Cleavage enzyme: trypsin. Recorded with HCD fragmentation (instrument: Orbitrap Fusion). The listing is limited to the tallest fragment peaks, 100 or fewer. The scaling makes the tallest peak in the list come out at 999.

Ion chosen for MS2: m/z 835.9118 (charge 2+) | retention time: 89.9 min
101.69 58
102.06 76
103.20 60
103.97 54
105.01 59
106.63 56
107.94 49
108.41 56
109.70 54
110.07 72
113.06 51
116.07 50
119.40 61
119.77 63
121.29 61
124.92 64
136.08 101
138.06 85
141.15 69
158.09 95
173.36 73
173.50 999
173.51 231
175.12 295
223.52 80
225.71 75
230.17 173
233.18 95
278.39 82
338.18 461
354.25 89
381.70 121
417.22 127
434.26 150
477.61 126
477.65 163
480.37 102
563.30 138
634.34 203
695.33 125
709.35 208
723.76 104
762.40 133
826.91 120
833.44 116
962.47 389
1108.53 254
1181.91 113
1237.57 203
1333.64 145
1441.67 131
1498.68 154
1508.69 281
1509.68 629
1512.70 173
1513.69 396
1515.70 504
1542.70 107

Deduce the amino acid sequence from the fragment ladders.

Precursor neutral mass is 1669.809 Da (m/z 835.9118, charge state 2+).

y series from the C-terminal end, starting value H2O + H+ (19.018):
y1 175.12: +156.10 = R
y2 338.18: +163.06 = Y
y(n) 709.35: +371.17 = an unassigned stretch
y(n) 1108.53: +399.18 = an unassigned stretch
y(n) 1237.57: +129.04 = E
From the final y ion to the whole peptide (MH+): 433.25 = E with the terminal +304.21

Starting from a proton (1.007), the b series reads from the N-terminus:
b1 434.26: +433.25 = E with the terminal +304.21
b2 563.30: +129.04 = E
b3 634.34: +71.04 = A
b4 762.40: +128.06 = Q
b5 833.44: +71.04 = A
b6 962.47: +129.03 = E
b(n) 1333.64: +371.17 = an unassigned stretch
Gap between the last b ion and the whole peptide (MH+, less water): 319.17 = possibly R + Y (order not shown)

These steps get as far as [TMTpro]-EEAQAE[371.17 Da]YR, leaving the gaps open.

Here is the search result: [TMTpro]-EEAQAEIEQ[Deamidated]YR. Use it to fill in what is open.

- IEQ[Deamidated]: calculated 371.169, observed 371.17
Whole peptide: calculated 1669.812 Da, measured 1669.809.

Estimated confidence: firm, 98%
Ions assigned: 338.18 [y2], 962.47 [b6], 175.12 [y1], 1108.53 [y9], 709.35 [y5], 634.34 [b3], 1237.57 [y10], 434.26 [b1], 1333.64 [b9], 563.30 [b2], 762.40 [b4], 826.91 [p-H2O²⁺], 833.44 [b5], 136.08 [imm. Y], 158.09 [y1-NH3], 102.06 [imm. E]